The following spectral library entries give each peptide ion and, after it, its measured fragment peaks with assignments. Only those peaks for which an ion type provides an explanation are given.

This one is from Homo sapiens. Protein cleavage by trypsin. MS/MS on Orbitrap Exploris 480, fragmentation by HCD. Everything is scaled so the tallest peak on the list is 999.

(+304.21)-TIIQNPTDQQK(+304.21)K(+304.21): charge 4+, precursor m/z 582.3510
171.113 101 internal PT-28
181.097 109 internal PT-18
199.108 43 internal PT
212.104 38 internal NP
242.150 37 internal IQ
243.109 80 internal QN
305.215 289 tag ion
314.135 54 internal PTD
378.268 40 a1
406.262 629 b1
442.314 143 y2^2
451.320 313 y1
484.962 42 y7^3
491.351 132 a2
501.336 154 b2-18
506.345 80 y3^2
519.346 999 b2
561.861 42 y4-17^2
570.373 74 y4^2
604.434 77 a3
627.888 113 y5^2
632.430 533 b3
678.411 103 y6^2
726.936 177 y7^2
732.492 37 a4
760.489 204 b4
874.530 133 b5
Confidence: 99%